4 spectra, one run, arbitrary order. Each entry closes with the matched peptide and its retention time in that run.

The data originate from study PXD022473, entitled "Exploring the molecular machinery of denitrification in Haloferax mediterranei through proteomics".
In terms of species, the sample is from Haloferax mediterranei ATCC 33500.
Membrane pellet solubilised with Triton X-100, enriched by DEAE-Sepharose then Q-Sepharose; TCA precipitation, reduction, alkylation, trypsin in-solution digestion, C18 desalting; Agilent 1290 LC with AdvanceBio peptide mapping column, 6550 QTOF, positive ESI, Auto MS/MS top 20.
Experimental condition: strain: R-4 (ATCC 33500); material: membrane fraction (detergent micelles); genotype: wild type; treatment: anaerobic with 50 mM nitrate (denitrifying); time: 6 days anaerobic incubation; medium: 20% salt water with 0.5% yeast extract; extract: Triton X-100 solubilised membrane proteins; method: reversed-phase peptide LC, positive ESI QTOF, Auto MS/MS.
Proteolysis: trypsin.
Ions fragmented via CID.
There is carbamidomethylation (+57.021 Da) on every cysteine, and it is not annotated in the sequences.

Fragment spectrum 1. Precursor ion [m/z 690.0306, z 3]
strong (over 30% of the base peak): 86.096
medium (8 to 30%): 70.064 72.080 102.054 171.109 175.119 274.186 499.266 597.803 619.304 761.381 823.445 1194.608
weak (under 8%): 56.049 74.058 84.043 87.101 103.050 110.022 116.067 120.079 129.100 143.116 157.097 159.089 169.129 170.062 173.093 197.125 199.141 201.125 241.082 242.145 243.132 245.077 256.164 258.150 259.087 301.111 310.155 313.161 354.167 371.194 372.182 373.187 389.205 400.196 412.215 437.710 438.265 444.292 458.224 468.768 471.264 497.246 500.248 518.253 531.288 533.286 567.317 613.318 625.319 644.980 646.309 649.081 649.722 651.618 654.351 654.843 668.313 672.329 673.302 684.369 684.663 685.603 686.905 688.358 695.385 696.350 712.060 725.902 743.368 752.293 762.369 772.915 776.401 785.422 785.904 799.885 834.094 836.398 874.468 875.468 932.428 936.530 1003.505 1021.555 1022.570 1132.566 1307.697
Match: VVGGWPVGAIEELAATEDVR
Reliability: 0.99
Not ruled out: none in contention
What each peak is: 70.064 [P immonium], 72.080 [V immonium], 86.096 [L/I immonium], 102.054 [E immonium], 157.097 [int. VG], 173.093 [int. AT], 175.119 [y1], 199.141 [b2], 243.132 [int. IE], 245.077 [int. ED], 256.164 [b3], 274.186 [y2], 310.155 [y5++], 371.194 [int. GAIE], 372.182 [y3-NH3], 400.196 [int. VGGW], 499.266 [b5], 500.248 [y4-H2O], 518.253 [y4], 567.317 [int. PVGAIE], 619.304 [y5], 672.329 [y6-H2O], 673.302 [y6-NH3], 695.385 [b7], 743.368 [y7-H2O], 761.381 [y7], 776.401 [y15-H2O++], 785.422 [y15++], 823.445 [b9], 874.468 [y8], 875.468 [y8 iso1], 936.530 [b10], 1003.505 [y9], 1132.566 [y10], 1194.608 [b12], 1307.697 [b13]
Retention time: 107.4 min

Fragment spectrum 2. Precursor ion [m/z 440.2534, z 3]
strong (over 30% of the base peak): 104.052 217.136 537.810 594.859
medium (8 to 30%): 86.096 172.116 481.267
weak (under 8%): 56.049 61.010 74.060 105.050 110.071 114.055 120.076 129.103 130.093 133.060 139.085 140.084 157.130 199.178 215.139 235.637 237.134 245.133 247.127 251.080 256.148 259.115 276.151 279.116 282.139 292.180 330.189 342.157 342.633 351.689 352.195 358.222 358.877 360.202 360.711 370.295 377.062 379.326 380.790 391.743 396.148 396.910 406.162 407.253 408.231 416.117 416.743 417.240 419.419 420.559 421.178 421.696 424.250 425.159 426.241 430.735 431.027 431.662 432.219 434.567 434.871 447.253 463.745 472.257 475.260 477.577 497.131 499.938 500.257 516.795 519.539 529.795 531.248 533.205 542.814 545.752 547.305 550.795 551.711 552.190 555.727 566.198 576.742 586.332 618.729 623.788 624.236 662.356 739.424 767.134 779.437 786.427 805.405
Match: MLLEIHRPGPR
Reliability: 0.90
Not ruled out: none in contention
What each peak is: 86.096 [L/I immonium], 104.052 [M immonium], 110.071 [H immonium], 217.136 [a2], 245.133 [b2], 351.689 [y6-NH3++], 358.222 [b3], 358.877 [y9+++], 360.202 [y6++], 408.231 [y7-NH3++], 416.743 [y7++], 426.241 [y4], 434.567 [parent-NH3+++], 447.253 [b7++], 472.257 [y8-H2O++], 481.267 [y8++], 537.810 [y9++]
Retention time: 62.0 min

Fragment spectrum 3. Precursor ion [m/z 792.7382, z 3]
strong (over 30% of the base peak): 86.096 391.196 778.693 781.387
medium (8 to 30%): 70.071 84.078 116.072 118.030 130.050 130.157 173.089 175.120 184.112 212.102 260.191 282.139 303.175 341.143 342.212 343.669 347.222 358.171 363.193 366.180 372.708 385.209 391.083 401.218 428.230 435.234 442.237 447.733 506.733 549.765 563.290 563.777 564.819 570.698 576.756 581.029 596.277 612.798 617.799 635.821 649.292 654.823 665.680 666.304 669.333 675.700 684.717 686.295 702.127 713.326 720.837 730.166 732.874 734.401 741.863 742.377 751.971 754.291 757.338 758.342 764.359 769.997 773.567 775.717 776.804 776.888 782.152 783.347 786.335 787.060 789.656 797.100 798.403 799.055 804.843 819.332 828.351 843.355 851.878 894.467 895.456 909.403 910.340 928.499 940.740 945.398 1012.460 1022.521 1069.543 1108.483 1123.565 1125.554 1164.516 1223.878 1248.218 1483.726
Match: ALHDEFIADIQTQLPPADERP
Reliability: 0.99
Not ruled out: none in contention
What each peak is: 86.096 [L/I immonium], 116.072 [y1], 358.171 [int. QTQ], 391.196 [y7++], 401.218 [y3], 447.733 [y8++], 506.733 [b9++], 563.290 [b10++], 617.799 [y11-NH3++], 669.333 [b12-NH3++], 713.326 [b6], 732.874 [b13-H2O++], 741.863 [b13++], 764.359 [y7-NH3], 781.387 [y7], 787.060 [parent-NH3+++], 798.403 [b14++], 894.467 [y8], 895.456 [b16++], 1012.460 [b9], 1022.521 [y9], 1123.565 [y10], 1125.554 [b10]
Retention time: 79.8 min

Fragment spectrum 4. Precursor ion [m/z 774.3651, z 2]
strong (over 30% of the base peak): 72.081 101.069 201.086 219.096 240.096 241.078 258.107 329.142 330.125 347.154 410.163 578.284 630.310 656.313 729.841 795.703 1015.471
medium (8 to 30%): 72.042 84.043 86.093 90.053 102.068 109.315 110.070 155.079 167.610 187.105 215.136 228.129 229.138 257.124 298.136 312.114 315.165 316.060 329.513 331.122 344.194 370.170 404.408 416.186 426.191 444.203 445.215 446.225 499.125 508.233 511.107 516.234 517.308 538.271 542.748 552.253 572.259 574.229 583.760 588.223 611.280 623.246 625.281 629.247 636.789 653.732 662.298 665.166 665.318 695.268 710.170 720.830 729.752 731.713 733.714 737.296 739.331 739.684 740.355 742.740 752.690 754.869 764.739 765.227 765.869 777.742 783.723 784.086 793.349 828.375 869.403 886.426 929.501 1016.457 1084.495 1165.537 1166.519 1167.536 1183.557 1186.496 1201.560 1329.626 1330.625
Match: LTETGQQQESVQEA
Reliability: 0.99
Not ruled out: none in contention
What each peak is: 72.081 [V immonium], 201.086 [y2-H2O], 215.136 [b2], 219.096 [y2], 315.165 [int. SVQ], 329.142 [y3-H2O], 330.125 [y3-NH3], 347.154 [y3], 446.225 [y4], 516.234 [y5-NH3], 630.310 [b6], 662.298 [y6], 740.355 [b7-H2O], 869.403 [b8-NH3], 886.426 [b8], 1015.471 [b9], 1084.495 [b10-H2O], 1183.557 [b11-H2O], 1201.560 [b11], 1329.626 [b12]
Retention time: 25.3 min